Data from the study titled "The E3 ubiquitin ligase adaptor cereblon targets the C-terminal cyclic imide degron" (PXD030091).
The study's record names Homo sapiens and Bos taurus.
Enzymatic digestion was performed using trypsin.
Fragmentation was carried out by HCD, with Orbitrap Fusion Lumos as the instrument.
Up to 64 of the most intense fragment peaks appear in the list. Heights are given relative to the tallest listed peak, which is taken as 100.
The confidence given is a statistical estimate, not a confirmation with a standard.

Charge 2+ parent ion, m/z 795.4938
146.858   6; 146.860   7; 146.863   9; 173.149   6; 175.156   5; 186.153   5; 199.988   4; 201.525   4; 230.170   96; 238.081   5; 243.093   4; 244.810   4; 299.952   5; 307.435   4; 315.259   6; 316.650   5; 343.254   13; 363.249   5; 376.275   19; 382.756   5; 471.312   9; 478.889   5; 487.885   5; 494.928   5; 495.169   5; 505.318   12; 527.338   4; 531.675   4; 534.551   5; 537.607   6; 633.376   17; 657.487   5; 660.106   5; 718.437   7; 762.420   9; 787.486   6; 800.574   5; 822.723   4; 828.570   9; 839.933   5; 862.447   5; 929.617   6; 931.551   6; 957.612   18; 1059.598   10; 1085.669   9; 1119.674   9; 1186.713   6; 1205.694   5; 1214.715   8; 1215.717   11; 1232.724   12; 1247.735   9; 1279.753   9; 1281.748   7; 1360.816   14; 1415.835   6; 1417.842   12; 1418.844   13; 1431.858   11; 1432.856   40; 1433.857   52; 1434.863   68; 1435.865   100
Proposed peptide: (tmt)-LQK(tmt)EQEK(tmt)
Conf.: 0.99
Next best: -
Modified residues: a TMT 6/10/11-plex tag on the N-terminus, a TMT 6/10/11-plex tag on K3 and a TMT 6/10/11-plex tag on K7
Calculated mass: 1588.9757 Da
Mass error: -1.7 ppm
Explained intensity: 34%
Bonds covered: 6 of 6
Observed mass: 1588.973 Da
Assignments: 230.170 tag ion, 315.259 a1, 343.254 b1, 376.275 y1, 471.312 b2, 505.318 y2, 633.376 y3, 762.420 y4, 800.574 a3, 828.570 b3, 929.617 a4, 957.612 b4, 1085.669 b5, 1119.674 y5, 1186.713 a6, 1214.715 b6, 1215.717 b6 isotope, 1247.735 y6